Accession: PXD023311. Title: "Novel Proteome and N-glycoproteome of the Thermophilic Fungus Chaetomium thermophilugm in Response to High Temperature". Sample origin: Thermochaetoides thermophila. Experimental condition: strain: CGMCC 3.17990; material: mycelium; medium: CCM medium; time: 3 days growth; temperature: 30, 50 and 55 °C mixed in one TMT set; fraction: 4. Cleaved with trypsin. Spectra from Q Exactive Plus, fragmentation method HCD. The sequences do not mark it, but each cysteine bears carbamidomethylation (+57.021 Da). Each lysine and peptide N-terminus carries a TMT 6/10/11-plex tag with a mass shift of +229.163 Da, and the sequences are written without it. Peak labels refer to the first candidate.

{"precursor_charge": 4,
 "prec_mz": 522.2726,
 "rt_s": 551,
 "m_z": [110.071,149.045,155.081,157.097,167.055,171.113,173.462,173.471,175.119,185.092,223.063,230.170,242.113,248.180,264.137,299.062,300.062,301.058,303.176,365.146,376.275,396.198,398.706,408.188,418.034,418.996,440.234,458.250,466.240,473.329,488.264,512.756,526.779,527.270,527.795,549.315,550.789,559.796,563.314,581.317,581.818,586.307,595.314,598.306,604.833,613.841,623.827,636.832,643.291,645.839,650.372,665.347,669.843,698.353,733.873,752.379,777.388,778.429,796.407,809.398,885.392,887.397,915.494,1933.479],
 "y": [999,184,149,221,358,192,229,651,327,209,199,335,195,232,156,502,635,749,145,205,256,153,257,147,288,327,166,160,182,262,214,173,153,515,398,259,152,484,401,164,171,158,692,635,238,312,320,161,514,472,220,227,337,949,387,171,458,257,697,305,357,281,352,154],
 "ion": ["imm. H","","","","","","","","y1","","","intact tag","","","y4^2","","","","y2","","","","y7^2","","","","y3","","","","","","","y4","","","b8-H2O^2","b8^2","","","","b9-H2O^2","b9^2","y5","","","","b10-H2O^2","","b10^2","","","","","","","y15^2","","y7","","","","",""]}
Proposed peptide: M[Oxidation]RPINSSSATPTASHQR, 99%
Theoretical neutral mass: 2085.0588 Da
Error: +1.2 ppm
Backbone bonds with an ion: 9 of 16
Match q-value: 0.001
Source protein: Uncharacterized protein (CTHT_0023390, G0S4S8)
Precursor neutral mass: 2085.061 Da